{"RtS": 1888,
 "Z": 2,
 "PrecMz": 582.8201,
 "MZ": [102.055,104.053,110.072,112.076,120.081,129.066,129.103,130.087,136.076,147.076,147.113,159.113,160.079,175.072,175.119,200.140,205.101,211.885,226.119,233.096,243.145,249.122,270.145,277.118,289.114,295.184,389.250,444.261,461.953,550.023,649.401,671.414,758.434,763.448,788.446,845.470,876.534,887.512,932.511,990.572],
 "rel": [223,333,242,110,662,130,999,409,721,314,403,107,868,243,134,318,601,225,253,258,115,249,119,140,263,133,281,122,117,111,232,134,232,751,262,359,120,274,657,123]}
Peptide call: SSNLNFINKK, probability 99%
PTMs: none; Molecular formula: C51H85N15O16; Monoisotopic mass: 1163.6299 Da; Precursor mass error: -3.6 ppm; Intensity explained: 39%; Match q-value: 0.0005; From protein: K/Mg/Cd/Cu/Zn/Na/Ca/Na/H-transporting P-type ATPase (CD630_03130, Q18D50); Position in protein: 37-46; Organism: Clostridioides difficile; Measured neutral mass: 1163.626 Da; Residues whose order the peaks leave open: F6-I7, N8-K9
Assignments: {"147.113": "y1", "389.250": "y3", "649.401": "y5", "763.448": "y6", "876.534": "y7", "990.572": "y8", "175.072": "b2", "289.114": "b3", "129.103": "y1-H2O", "130.087": "y1-NH3", "147.076": "a2", "120.081": "F immonium"}

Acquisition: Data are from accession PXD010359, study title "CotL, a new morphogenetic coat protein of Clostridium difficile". Material from Clostridioides difficile 630 was analysed. Sample details: strain: 630; material: spores; extract: total spore proteins, urea 8 M. Digestion was done with trypsin. Instrument used: Q Exactive HF. Fragmentation used: HCD.